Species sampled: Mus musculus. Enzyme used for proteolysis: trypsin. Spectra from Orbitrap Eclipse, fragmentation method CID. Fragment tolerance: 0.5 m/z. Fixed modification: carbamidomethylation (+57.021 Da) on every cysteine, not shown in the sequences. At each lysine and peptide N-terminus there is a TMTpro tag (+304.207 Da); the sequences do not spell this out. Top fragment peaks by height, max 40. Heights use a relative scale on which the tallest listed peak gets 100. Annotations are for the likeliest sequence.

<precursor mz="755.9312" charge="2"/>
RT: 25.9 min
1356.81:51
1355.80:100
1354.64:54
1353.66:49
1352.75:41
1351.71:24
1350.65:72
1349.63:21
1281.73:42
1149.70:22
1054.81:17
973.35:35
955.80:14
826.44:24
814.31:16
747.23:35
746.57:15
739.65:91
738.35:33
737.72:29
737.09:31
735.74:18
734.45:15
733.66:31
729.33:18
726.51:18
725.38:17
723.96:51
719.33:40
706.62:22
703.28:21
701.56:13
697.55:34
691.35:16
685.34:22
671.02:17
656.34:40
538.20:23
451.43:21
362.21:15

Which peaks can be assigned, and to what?
451.43 y1, 538.20 y2, 685.34 y3, 814.31 y4, 1149.70 y7, 362.21 b1, 697.55 b4, 826.44 b5, 973.35 b6, 747.23 prec-H2O++

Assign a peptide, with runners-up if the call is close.
GPTHEFSK, probability 98%